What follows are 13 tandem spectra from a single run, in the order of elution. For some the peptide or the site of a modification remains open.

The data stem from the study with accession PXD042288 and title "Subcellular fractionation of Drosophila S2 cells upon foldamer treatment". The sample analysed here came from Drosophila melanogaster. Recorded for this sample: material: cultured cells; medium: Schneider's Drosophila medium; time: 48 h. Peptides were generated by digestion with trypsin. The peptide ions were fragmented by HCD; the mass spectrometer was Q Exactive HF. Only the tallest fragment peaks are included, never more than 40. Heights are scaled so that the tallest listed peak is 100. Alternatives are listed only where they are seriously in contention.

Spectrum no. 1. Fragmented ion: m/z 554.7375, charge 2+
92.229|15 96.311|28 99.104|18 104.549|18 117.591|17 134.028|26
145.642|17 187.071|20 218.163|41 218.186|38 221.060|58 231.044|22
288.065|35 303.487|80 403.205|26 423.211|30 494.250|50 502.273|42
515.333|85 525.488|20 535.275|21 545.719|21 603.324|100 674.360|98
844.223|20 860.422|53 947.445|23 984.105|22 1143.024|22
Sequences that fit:
1) C[+58.0055]SGEATVNNR - 90%
Species: Drosophila melanogaster
Ions assigned: 403.205 [y3], 502.273 [y4], 603.324 [y5], 674.360 [y6], 860.422 [y8], 947.445 [y9], 231.044 [b2-H2O], 288.065 [b3-H2O], 134.028 [a1], 221.060 [a2], 187.071 [int. GE]

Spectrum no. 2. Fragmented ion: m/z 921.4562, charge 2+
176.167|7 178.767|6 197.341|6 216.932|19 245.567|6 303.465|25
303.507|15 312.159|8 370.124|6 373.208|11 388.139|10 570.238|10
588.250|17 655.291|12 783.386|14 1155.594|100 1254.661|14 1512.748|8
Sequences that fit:
1) TVEEEVPVEEEAKPEK - 90%
Monoisotopic mass: 1840.8942 Da
Explained intensity: 66%
Cleavages seen: 4 of 15
Order not fixed by the main ion series: T1-E3, P7-K13, P14-K16
Ions assigned: 373.208 [y3], 1155.594 [y10], 1254.661 [y11], 1512.748 [y13], 588.250 [b5], 312.159 [b3-H2O], 570.238 [b5-H2O], 370.124 [int. EEE-H2O], 388.139 [int. EEE], 655.291 [int. PVEEEA]

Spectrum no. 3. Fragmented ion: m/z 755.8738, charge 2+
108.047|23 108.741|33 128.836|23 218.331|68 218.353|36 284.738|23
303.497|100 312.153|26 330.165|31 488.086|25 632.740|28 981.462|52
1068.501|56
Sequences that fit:
1) LSELSAADDDHPLK - 60%
2) something unlisted - 40%
Ions assigned: 981.462 [y9], 1068.501 [y10], 330.165 [b3], 312.153 [b3-H2O]

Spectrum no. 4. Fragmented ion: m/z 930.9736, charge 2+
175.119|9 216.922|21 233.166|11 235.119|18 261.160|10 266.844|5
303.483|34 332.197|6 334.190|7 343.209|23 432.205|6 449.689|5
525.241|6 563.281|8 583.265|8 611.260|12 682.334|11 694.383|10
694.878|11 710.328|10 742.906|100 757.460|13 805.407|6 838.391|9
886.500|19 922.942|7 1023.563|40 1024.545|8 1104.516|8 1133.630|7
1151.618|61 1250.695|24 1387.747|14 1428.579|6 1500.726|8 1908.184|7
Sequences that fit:
1) FNDPHVQHELTSIPAR - 99%
Monoisotopic mass: 1859.9278 Da
Explained intensity: 70%
Cleavages seen: 9 of 15
Species: Drosophila melanogaster
Order not fixed by the main ion series: F1-D3, L10-I13, P14-A15
Ions assigned: 175.119 [y1], 343.209 [y3], 757.460 [y7], 886.500 [y8], 1023.563 [y9], 1151.618 [y10], 1250.695 [y11], 1387.747 [y12], 694.383 [y12++], 742.906 [y13++], 611.260 [b5], 710.328 [b6], 838.391 [b7], 1500.726 [b13-H2O], 583.265 [a5], 682.334 [a6], 235.119 [int. PH], 334.190 [int. PHV]

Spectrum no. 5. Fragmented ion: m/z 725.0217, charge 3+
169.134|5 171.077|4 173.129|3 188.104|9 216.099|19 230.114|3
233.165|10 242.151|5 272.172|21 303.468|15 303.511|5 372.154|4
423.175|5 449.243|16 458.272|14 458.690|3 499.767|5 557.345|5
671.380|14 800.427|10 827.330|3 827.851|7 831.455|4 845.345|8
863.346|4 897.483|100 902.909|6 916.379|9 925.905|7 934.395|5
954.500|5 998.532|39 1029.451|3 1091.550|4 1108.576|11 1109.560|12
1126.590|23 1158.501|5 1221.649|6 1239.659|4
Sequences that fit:
1) NTSSSGGGGASALQTPENVSVPR - 99%
Monoisotopic mass: 2172.0407 Da
Explained intensity: 80%
Cleavages seen: 11 of 22
Species: Drosophila melanogaster
Order not fixed by the main ion series: N1-T2, S3-S11, S20-V21, P22-R23
Ions assigned: 272.172 [y2], 458.272 [y4], 557.345 [y5], 671.380 [y6], 800.427 [y7], 897.483 [y8], 449.243 [y8++], 998.532 [y9], 499.767 [y9++], 1126.590 [y10], 1239.659 [y11], 216.099 [b2], 863.346 [b11], 934.395 [b12], 1108.576 [y10-H2O], 1109.560 [y10-NH3], 1221.649 [y11-H2O], 372.154 [b4-H2O], 845.345 [b11-H2O], 916.379 [b12-H2O], 1029.451 [b13-H2O], 1158.501 [b14-NH3], 188.104 [a2], 230.114 [int. QT], 242.151 [int. LQ]

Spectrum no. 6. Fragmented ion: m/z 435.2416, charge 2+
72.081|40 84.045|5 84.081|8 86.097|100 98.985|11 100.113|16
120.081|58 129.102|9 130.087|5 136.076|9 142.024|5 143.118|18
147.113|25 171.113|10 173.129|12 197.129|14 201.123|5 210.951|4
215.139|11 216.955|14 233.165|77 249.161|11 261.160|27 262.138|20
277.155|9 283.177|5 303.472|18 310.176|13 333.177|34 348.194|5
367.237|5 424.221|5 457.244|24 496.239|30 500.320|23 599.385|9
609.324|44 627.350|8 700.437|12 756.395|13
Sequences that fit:
1) LFLYADK - 99%
Monoisotopic mass: 868.4695 Da
Explained intensity: 64%
Cleavages seen: 6 of 6
Order not fixed by the main ion series: none
Ions assigned: 147.113 [y1], 262.138 [y2], 333.177 [y3], 496.239 [y4], 609.324 [y5], 756.395 [y6], 261.160 [b2], 129.102 [y1-H2O], 130.087 [y1-NH3], 233.165 [a2], 249.161 [int. LY-CO], 277.155 [int. LY], 348.194 [int. LYA], 424.221 [int. FLY], 84.081 [imm K-NH3], 86.097 [imm L/I], 120.081 [imm F], 136.076 [imm Y]

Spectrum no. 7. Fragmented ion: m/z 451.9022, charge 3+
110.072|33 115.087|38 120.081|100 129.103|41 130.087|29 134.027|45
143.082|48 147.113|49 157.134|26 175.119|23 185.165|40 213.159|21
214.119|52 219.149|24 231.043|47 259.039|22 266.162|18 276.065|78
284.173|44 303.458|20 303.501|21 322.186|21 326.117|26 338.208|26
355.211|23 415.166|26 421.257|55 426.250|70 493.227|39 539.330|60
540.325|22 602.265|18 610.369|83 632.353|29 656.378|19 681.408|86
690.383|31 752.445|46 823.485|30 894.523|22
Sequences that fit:
1) C[+58.0055]NLAAAAAALAAHK - 90%
Species: Drosophila melanogaster
Ions assigned: 147.113 [y1], 284.173 [y2], 355.211 [y3], 426.250 [y4], 539.330 [y5], 610.369 [y6], 681.408 [y7], 752.445 [y8], 823.485 [y9], 894.523 [y10], 276.065 [b2], 602.265 [b6], 129.103 [y1-H2O], 130.087 [y1-NH3], 266.162 [y2-H2O], 259.039 [b2-NH3], 134.027 [a1], 115.087 [int. AA-CO], 143.082 [int. AA], 214.119 [int. AAA], 110.072 [imm H]

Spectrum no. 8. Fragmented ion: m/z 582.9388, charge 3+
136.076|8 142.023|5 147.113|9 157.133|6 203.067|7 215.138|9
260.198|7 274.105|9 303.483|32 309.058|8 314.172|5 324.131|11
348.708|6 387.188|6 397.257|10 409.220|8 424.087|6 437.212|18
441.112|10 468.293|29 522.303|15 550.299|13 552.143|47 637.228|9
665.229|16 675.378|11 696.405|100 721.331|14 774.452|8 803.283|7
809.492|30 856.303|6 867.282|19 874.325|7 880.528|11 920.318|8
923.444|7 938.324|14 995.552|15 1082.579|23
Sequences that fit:
1) M[+15.9949]C[+58.0055]DQISDAILDAHLK - 90%
Ions assigned: 147.113 [y1], 260.198 [y2], 397.257 [y3], 468.293 [y4], 696.405 [y6], 348.708 [y6++], 809.492 [y7], 880.528 [y8], 995.552 [y9], 1082.579 [y10], 309.058 [b2], 424.087 [b3], 552.143 [b4], 665.229 [b5], 867.282 [b7], 938.324 [b8], 874.325 [b8-CH4SO], 920.318 [b8-H2O], 203.067 [int. SD], 274.105 [int. SDA], 324.131 [int. DAH], 387.188 [int. ISDA]

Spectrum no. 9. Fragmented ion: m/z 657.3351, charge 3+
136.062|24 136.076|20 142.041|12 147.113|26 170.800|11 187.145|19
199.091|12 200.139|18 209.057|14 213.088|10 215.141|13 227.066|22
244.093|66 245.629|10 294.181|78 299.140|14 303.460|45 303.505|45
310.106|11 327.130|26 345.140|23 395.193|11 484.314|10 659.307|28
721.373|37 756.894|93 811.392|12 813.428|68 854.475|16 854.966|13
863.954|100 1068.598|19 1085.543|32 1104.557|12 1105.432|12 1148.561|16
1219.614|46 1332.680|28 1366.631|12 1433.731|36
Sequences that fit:
1) DQTLASLRPTLDYSDFK - 90%
Monoisotopic mass: 1968.9793 Da
Explained intensity: 55%
Cleavages seen: 7 of 16
Species: Drosophila melanogaster
Order not fixed by the main ion series: D1-Q2, S6-D12, Y13-D15
Ions assigned: 147.113 [y1], 294.181 [y2], 659.307 [y5], 721.373 [y12++], 756.894 [y13++], 813.428 [y14++], 863.954 [y15++], 244.093 [b2], 345.140 [b3], 227.066 [b2-NH3], 327.130 [b3-H2O], 187.145 [int. TL-CO], 215.141 [int. TL], 136.076 [imm Y]

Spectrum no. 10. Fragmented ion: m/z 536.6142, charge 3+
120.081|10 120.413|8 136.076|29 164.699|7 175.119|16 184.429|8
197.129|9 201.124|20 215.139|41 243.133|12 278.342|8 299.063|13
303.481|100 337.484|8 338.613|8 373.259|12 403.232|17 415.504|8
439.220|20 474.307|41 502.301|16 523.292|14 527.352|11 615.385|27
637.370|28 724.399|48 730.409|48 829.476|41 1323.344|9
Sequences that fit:
1) ELANIDDLSYTVVR - 90%
Monoisotopic mass: 1606.8203 Da
Explained intensity: 38%
Cleavages seen: 6 of 13
Order not fixed by the main ion series: E1-L2, A3-L8
Ions assigned: 175.119 [y1], 373.259 [y3], 474.307 [y4], 637.370 [y5], 724.399 [y6], 243.133 [b2], 523.292 [b5-H2O], 215.139 [a2], 136.076 [imm Y]
Likely interfering peptide: EIVDLVLDR (2+, m/z 536.31): 403.232 [y3], 502.301 [y4], 615.385 [y5], 730.409 [y6], 829.476 [y7]

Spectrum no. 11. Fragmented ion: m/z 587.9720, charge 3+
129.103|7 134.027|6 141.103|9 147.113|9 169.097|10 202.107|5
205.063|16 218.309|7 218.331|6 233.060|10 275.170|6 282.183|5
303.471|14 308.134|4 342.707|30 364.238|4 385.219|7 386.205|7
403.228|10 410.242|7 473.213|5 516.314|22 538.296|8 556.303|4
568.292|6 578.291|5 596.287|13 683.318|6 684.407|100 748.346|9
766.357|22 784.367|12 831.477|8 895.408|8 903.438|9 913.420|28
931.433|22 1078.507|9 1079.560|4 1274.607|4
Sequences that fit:
1) C[+58.0055]ALIHSTFFPALQGAK - 90%
Species: Drosophila melanogaster
Ions assigned: 147.113 [y1], 275.170 [y3], 403.228 [y4], 516.314 [y5], 684.407 [y7], 342.707 [y7++], 831.477 [y8], 233.060 [b2], 596.287 [b5], 683.318 [b6], 784.367 [b7], 931.433 [b8], 1078.507 [b9], 129.103 [y1-H2O], 385.219 [y4-H2O], 386.205 [y4-NH3], 766.357 [b7-H2O], 913.420 [b8-H2O], 134.027 [a1], 205.063 [a2], 568.292 [a5], 903.438 [a8], 141.103 [int. PA-CO], 169.097 [int. PA], 282.183 [int. PAL], 364.238 [int. LIH], 410.242 [int. PALQ], 473.213 [int. HSTF], 538.296 [int. PALQGA]

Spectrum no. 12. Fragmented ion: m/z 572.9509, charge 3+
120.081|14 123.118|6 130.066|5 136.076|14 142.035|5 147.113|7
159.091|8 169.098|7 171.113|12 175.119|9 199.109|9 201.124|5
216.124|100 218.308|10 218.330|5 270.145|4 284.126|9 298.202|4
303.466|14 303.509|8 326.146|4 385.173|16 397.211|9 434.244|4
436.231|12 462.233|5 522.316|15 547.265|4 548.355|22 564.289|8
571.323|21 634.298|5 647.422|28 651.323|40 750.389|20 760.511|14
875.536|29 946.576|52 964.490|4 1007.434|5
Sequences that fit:
1) GAGYLFGSDVVSQFNR - 90%
Monoisotopic mass: 1715.8267 Da
Explained intensity: 23%
Cleavages seen: 7 of 15
Species: Drosophila melanogaster
Order not fixed by the main ion series: G1-L5, F6-S8, D9-V10, F14-N15
Ions assigned: 175.119 [y1], 436.231 [y3], 564.289 [y4], 651.323 [y5], 750.389 [y6], 964.490 [y8], 462.233 [b5], 547.265 [y4-NH3], 634.298 [y5-NH3], 120.081 [imm F], 136.076 [imm Y]

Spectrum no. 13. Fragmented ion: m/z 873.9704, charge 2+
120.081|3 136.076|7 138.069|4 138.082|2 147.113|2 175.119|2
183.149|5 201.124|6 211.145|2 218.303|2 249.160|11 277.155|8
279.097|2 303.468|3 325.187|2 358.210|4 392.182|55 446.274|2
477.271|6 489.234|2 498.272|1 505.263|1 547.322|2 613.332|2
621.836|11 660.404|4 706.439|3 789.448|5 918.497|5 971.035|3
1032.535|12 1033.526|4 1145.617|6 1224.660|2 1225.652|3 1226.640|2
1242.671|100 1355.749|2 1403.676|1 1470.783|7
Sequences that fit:
1) LYDIPLNEELTTVAR - 99%
Monoisotopic mass: 1745.9200 Da
Explained intensity: 89%
Cleavages seen: 11 of 14
Species: Drosophila melanogaster
Order not fixed by the main ion series: L1-Y2, T12-A14
Ions assigned: 175.119 [y1], 446.274 [y4], 547.322 [y5], 660.404 [y6], 789.448 [y7], 918.497 [y8], 1032.535 [y9], 1145.617 [y10], 1242.671 [y11], 621.836 [y11++], 1355.749 [y12], 1470.783 [y13], 277.155 [b2], 392.182 [b3], 505.263 [b4], 1224.660 [y11-H2O], 1225.652 [y11-NH3], 613.332 [y11-NH3++], 249.160 [a2], 477.271 [a4], 183.149 [int. IP-CO], 201.124 [int. TV], 211.145 [int. IP], 279.097 [int. YD], 325.187 [int. PLN], 489.234 [int. YDIP], 136.076 [imm Y]